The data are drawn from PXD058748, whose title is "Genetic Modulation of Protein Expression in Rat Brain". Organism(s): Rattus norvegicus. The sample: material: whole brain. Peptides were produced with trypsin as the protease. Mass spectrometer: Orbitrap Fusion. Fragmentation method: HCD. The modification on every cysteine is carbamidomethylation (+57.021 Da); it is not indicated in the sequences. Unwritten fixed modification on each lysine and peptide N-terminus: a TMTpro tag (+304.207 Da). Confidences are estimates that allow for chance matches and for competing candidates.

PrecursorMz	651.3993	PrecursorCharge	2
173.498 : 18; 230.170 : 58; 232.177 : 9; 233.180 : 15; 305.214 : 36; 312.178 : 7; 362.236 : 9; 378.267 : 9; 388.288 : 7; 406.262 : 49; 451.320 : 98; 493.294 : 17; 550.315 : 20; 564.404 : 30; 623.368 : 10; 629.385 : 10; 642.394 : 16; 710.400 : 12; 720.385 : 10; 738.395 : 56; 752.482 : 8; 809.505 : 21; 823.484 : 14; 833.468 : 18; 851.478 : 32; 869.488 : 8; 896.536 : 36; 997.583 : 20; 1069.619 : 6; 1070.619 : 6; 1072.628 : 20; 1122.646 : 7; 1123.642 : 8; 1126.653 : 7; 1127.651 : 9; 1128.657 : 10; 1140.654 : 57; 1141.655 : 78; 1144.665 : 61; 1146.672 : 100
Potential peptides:
1. TSGTSLK	likely
2. TSGTSIK	long shot
Mass alone cannot separate the I and L versions.
Labelled peaks for the first candidate:
y1+ 451.320
y2+ 564.404
y4+ 752.482
y5+ 809.505
y6+ 896.536
b1+ 406.262
b2+ 493.294
b3+ 550.315
b5+ 738.395
b6+ 851.478
b5-H2O+ 720.385
b6-H2O+ 833.468
a1+ 378.267
a5+ 710.400
a6+ 823.484
p-H2O++ 642.394
intact tag 305.214